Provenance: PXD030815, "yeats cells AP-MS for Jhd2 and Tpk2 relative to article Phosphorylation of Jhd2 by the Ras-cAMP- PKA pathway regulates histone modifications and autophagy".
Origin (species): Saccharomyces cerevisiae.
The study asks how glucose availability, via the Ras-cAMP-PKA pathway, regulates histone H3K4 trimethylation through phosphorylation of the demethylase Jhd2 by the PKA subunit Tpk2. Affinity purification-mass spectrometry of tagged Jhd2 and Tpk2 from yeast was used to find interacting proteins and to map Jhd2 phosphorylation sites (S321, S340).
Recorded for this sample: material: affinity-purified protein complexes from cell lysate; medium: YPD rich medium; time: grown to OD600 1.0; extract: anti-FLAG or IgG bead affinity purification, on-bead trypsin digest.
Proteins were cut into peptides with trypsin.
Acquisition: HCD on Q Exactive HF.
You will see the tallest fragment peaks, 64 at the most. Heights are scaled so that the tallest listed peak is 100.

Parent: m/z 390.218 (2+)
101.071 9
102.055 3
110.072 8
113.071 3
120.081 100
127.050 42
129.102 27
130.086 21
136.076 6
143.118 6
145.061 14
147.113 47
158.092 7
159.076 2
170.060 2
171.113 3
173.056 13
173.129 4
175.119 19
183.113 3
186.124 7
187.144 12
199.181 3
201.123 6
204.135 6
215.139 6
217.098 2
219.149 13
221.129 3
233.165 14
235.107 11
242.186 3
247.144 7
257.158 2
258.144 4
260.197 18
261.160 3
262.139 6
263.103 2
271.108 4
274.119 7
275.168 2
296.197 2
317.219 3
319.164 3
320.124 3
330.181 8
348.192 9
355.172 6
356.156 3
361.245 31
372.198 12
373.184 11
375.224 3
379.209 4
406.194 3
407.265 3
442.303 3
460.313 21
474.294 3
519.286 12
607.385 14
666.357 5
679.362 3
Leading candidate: GDFVTLK
Confidence: high, 95%
Calculated monoisotopic mass: 778.4225 Da; Matched intensity: 61%; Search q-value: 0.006; Source protein: Elongation factor 1 alpha-like protein (HBS1, P32769); Residues whose order the peaks leave open: G1-D2
Explained peaks: y1 = 147.11; y2 = 260.20; y3 = 361.25; y4 = 460.31; y5 = 607.39; b2 = 173.06; b3 = 320.12; y1-H2O = 129.10; y1-NH3 = 130.09; y2-H2O = 242.19; y4-H2O = 442.30; a2 = 145.06; int. VT-CO = 173.13; int. VT-H2O = 183.11; int. TL-CO = 187.14; int. VT = 201.12; int. TL = 215.14; int. FV-CO = 219.15; int. DF-CO = 235.11; int. FV = 247.14; int. DF = 263.10; int. FVT-H2O = 330.18; int. FVT = 348.19; imm(F) = 120.08